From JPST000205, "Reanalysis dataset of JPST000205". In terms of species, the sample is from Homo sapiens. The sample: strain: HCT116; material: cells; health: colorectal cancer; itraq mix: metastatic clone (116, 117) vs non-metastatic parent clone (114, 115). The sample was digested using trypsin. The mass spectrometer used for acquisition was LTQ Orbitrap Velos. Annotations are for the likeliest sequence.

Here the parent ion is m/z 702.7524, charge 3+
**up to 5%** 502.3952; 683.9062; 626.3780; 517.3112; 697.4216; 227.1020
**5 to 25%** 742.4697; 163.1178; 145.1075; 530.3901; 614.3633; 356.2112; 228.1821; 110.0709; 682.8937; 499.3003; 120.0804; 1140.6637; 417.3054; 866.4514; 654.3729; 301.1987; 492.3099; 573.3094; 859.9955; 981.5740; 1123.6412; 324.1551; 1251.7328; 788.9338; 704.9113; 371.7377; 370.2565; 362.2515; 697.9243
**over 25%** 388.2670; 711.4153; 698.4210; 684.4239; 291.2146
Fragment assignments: 291.2146 [y1 +K(+144.10)] | 388.2670 [y2 +P] | 517.3112 [y3 +E] | 614.3633 [y4 +P] | 711.4153 [y5 +P] | 356.2112 [y5²⁺] | 492.3099 [y6²⁺ +K(+144.10)] | 682.8937 [y9²⁺ +SFF] | 788.9338 [y11²⁺ +PD] | 417.3054 [b1 +(+144.10)-K(+144.10)] | 530.3901 [b2 +L] | 742.4697 [b4 +PD] | 371.7377 [b4²⁺] | 1123.6412 [b7 +SFF] | 698.4210 [b8²⁺ +K(+144.10)] | 859.9955 [b11²⁺ +PPE] | 370.2565 [y2-H2O] | 499.3003 [y3-H2O] | 502.3952 [a2] | 227.1020 [internal PE] | 324.1551 [internal PPE] | 654.3729 [internal SFFK(+144.10)] | 866.4514 [internal PDSFFK(+144.10)] | 120.0804 [imm. F] | 145.1075 [whole tag]
Peptide call: (+144.10)-K(+144.10)LPDSFFK(+144.10)PPEPK(+144.10) - 0.99
PTMs: an iTRAQ 4-plex tag on the N-terminus, an iTRAQ 4-plex tag on K1, an iTRAQ 4-plex tag on K8 and an iTRAQ 4-plex tag on K13
Molecular formula: C90[13C]12H160N20[15N]4O23
Error: -0.9 ppm
Explained intensity: 77%
Bonds covered: 9 of 12
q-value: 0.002
From protein: Transcriptional coactivator YAP1 (YAP1, P46937)
Residues: 90-102
Protein's organism: Homo sapiens